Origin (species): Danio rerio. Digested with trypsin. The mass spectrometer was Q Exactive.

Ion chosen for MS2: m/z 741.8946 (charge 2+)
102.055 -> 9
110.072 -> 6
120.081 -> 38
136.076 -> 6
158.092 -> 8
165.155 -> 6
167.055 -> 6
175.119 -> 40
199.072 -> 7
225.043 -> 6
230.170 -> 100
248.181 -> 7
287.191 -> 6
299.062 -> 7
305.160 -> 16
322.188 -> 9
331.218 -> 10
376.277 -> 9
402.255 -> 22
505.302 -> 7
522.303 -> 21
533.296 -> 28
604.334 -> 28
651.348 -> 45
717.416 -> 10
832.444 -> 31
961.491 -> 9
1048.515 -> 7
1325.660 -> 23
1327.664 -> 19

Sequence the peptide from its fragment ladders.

At charge 2+, a precursor m/z of 741.8946 gives a neutral mass of 1481.775 Da.

From a start of water plus a proton (19.018), the y ions read from the C-terminal end:
y1 175.119: +156.101 = R
y2 322.188: +147.069 = F
y4 522.303: +200.115 = possibly L/I + S, or T + V
y5 651.348: +129.045 = E
Beyond the last y ion, up to the whole peptide (MH+): 831.43 = an unread stretch

b series, read from the N-terminus, starting from a proton (1.007):
b1 331.218: +330.211 = T with the terminal +229.16
b2 402.255: +71.037 = A
b3 533.296: +131.041 = M
b4 604.334: +71.038 = A
b5 717.416: +113.082 = L/I
b6 832.444: +115.028 = D
b7 961.491: +129.047 = E
b8 1048.515: +87.024 = S
Step from the final b ion to the whole peptide (MH+ - H2O): 416.26 = an unread stretch

Given the precursor mass, the b ion at 1048.515 and the y ion at 322.188 break bonds that are 113.09 apart: L/I

(tmt)-TAMALDESLFR, calculated mass 1481.775 Da, is the peptide that was matched. Caveat: nothing in these steps tells L from I.

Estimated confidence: 0.99
Peak assignments:
  175.119 y1
  322.188 y2
  522.303 y4
  651.348 y5
  331.218 b1
  402.255 b2
  533.296 b3
  604.334 b4
  717.416 b5
  832.444 b6
  961.491 b7
  1048.515 b8
  158.092 y1-NH3
  305.160 y2-NH3
  505.302 a3
  102.055 E immonium
  120.081 F immonium
  230.170 whole tag